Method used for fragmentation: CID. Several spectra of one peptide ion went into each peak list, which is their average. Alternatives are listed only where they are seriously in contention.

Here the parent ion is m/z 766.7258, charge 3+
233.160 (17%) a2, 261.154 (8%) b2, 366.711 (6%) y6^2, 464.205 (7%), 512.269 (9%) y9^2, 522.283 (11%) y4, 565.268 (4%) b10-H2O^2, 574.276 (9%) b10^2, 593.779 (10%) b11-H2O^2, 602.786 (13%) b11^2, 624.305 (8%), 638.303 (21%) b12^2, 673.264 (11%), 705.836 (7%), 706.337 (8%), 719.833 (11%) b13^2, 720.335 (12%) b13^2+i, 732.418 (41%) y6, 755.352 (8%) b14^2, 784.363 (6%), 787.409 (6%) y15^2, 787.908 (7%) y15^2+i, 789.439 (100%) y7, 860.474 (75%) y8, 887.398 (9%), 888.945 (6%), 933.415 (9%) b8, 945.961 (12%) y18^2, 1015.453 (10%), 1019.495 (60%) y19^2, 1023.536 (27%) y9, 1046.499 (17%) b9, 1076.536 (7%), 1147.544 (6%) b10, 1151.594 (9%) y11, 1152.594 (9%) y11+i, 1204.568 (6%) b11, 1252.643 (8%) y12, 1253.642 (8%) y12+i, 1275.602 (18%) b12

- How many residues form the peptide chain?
  21 residues.

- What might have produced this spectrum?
  FIFDAMHAITGAYAGPIFVEK, 99%

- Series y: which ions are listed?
  y4, y6, y7, y8, y9, y11, y12, y15, y18 and y19.